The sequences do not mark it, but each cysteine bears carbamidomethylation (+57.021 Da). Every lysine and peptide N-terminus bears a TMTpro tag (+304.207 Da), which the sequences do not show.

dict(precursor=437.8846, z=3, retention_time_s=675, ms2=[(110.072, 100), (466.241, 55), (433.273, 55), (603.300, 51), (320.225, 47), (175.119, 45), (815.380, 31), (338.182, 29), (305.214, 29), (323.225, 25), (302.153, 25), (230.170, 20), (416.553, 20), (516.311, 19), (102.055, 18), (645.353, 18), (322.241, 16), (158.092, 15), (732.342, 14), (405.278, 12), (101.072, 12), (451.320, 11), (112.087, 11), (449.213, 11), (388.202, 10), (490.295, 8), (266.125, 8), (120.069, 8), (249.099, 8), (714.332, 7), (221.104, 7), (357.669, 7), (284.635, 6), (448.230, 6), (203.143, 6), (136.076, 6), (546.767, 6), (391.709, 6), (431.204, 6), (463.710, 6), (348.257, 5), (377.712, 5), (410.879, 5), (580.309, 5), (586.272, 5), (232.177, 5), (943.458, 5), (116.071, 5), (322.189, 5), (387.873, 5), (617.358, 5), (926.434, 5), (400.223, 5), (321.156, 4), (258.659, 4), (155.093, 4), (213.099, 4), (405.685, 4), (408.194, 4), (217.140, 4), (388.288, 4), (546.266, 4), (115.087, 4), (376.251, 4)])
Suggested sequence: QM(ox)EHQYR, probability 99%
Mods: oxidation on M2
Chemical formula: C49[13C]7H87N15[15N]2O17S
Calculated monoisotopic mass: 1310.6362 Da
Precursor error: -3.2 ppm
Explained intensity: 68%
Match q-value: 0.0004
Observed mass: 1310.632 Da
Labelled peaks: immonium Q = 101.072 | immonium E = 102.055 | immonium H = 110.072 | immonium R-NH3 = 112.087 | immonium Y = 136.076 | y(1)-NH3 = 158.092 | y(1) = 175.119 | int. HQ = 266.125 | y(4)++ = 302.153 | whole tag = 305.214 | y(2)-NH3 = 321.156 | y(2) = 338.182 | y(5)-H2O++ = 357.669 | a(1) = 405.278 | precursor-CH4SO+++ = 416.553 | b(1) = 433.273 | y(3)-H2O = 448.230 | y(3)-NH3 = 449.213 | y(3) = 466.241 | b(2)-CH4SO = 516.311 | b(2) = 580.309 | y(4)-NH3 = 586.272 | y(4) = 603.300 | b(3)-CH4SO = 645.353 | y(5)-H2O = 714.332 | y(5) = 732.342 | y(6)-CH4SO = 815.380

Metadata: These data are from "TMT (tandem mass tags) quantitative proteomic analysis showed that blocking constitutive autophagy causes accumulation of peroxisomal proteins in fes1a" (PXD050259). The sample derives from Arabidopsis thaliana. Protein digestion was performed with trypsin. Instrument: Q Exactive HF, HCD.